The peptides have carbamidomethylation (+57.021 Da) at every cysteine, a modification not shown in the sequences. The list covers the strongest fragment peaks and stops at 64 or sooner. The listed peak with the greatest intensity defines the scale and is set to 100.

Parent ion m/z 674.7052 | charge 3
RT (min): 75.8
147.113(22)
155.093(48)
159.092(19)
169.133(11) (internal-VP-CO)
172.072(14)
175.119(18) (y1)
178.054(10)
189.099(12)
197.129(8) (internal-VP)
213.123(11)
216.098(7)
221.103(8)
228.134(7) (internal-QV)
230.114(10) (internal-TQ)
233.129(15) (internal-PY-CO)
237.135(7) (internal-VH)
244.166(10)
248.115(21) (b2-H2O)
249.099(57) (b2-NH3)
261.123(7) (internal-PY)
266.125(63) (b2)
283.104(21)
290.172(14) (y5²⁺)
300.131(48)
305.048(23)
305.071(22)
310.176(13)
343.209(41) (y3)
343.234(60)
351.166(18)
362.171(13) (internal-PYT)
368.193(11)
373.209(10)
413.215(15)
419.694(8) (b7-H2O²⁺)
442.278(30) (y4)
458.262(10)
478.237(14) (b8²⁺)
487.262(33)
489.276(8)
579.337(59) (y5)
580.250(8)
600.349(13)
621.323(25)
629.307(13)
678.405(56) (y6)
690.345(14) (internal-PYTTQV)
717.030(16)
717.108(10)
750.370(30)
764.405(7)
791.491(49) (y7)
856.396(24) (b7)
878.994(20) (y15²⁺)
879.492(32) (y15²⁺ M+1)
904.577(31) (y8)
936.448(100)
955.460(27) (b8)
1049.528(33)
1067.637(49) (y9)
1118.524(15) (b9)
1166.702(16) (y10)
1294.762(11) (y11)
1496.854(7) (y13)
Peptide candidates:
* HQPYTTQVYLIVHVPAR 0.99
Precursor error: +4.5 ppm
Explained intensity: 51%
Backbone bonds with an ion: 12 of 16
Protein match: IgLON family member 5 (Iglon5, Q8HW98)
Residues the ladder does not order: H1-Q2, P3-Y4, P15-A16

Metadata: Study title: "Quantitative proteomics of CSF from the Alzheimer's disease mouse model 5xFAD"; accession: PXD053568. Sample origin: Mus musculus. Recorded for this sample: material: cerebrospinal fluid. Digestion of the proteins employed trypsin. Run on Q Exactive HF, fragmented with HCD.